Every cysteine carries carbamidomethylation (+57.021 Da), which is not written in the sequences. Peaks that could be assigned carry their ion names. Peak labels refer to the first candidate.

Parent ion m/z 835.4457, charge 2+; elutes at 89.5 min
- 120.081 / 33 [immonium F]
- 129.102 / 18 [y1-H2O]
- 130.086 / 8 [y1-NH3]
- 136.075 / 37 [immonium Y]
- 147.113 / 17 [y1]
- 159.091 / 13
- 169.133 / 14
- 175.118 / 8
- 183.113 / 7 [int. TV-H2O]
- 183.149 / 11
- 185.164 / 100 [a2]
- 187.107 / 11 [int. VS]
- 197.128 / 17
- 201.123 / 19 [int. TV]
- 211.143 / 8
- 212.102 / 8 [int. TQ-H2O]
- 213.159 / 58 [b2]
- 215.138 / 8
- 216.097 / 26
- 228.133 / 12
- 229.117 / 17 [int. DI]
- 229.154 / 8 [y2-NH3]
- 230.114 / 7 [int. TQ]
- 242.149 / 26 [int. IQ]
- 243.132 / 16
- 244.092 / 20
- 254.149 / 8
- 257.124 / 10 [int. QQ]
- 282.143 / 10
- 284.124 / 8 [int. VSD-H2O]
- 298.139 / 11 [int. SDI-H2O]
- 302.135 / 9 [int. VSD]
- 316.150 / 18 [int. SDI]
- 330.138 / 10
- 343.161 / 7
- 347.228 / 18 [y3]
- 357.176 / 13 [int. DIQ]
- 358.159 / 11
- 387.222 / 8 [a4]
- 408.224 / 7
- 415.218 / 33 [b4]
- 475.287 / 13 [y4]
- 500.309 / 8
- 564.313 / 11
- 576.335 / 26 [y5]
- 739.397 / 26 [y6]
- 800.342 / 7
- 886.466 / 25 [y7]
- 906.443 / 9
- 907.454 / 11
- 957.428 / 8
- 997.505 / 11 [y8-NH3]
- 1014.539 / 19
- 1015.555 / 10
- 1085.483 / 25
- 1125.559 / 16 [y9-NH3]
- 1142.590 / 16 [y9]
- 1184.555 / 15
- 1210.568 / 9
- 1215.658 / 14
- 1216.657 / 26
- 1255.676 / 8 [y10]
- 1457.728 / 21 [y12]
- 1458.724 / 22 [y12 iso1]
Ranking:
1. IVSDIQQFYTQTVK, probability 99%
Molecular formula: C76H120N18O24
Calculated monoisotopic mass: 1668.8723 Da
Error: +2.7 ppm
Bonds covered: 9 of 13
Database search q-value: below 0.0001
Taxon: Danio rerio
Precursor neutral mass: 1668.877 Da

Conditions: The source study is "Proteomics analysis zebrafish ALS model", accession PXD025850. The sample under study is from Danio rerio. Conditions of this sample: material: whole larvae; time: 6 days post fertilization. Protease used: trypsin. MS/MS acquired on Q Exactive.